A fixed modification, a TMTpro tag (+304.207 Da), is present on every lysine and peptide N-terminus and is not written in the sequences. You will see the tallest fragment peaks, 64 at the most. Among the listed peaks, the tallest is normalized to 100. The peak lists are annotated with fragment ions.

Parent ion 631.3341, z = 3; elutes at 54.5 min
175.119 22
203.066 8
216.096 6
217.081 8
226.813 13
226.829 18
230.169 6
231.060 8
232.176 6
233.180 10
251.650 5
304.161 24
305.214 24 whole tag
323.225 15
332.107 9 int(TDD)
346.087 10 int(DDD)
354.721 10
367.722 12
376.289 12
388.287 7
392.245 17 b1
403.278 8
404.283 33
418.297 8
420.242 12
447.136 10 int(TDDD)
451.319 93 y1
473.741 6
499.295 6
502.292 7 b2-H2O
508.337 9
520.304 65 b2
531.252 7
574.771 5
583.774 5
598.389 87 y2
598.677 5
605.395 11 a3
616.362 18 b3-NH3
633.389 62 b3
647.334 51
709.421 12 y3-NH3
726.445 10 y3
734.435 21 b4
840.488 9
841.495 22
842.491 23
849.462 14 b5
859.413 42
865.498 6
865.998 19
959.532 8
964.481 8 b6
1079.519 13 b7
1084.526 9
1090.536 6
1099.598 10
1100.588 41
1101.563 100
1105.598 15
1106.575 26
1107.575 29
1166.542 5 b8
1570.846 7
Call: SQLTDDDSQFK (prob. 0.99)
Formula: C69[13C]14H132N16[15N]4O29
Monoisotopic mass: 1890.9820 Da
Precursor error: -0.8 ppm
Cleavages seen: 10 of 10
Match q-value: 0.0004
Observed mass: 1890.980 Da
Order taken from the database: none

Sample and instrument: The proteins underwent trypsin digestion. Tandem mass spectra were obtained on Orbitrap Fusion Lumos.